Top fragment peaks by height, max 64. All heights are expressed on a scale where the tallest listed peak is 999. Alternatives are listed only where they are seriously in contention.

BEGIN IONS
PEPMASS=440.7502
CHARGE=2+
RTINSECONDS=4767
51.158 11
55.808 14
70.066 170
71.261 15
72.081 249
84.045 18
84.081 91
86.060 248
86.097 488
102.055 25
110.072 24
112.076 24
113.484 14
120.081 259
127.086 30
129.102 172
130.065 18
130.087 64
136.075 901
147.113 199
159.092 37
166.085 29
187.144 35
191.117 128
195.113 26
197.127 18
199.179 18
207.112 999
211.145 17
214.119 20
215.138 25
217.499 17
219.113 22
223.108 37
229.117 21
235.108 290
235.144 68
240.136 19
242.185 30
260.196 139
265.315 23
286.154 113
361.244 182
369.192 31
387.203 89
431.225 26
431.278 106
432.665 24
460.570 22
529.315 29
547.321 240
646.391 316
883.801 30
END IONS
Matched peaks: 147.113 (y_1 +K); 260.196 (y_2 +L); 361.244 (y_3 +T); 547.321 (y_4 +W); 646.391 (y_5 +V); 235.108 (b_2 +AY); 129.102 (y_1-H2O); 130.087 (y_1-NH3); 242.185 (y_2-H2O); 529.315 (y_4-H2O); 207.112 (a_2); 187.144 (int(TL-CO)); 197.127 (int(TL-H2O)); 215.138 (int(TL)); 286.154 (int(VW)); 369.192 (int(VWT-H2O)); 387.203 (int(VWT)); 72.081 (imm. V); 84.081 (imm. K-NH3); 86.097 (imm. L/I); 136.075 (imm. Y); 159.092 (imm. W)
Plausible peptides:
- AYVWTLK: 0.99
Mods: none; Elemental formula: C44H65N9O10; Calculated mass: 879.4854 Da; Precursor mass error: +0.5 ppm; Backbone bonds with an ion: 5 of 6; Species: Homo sapiens; Specificity: one end was not made by the enzyme; Stretches of unproven order: A1-Y2

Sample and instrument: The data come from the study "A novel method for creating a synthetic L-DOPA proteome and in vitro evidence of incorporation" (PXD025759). The sample was obtained from Homo sapiens. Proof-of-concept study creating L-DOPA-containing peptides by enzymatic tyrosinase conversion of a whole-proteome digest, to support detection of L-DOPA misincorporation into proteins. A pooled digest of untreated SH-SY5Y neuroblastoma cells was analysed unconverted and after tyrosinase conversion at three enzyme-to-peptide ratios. Sample conditions: strain: SH-SY5Y; material: cell lysate tryptic digest (pooled, untreated cells); treatment: tyrosinase conversion; dose: tyrosinase:peptide 10:1. Proteins were subjected to digestion with trypsin. The mass spectrometer was Q Exactive.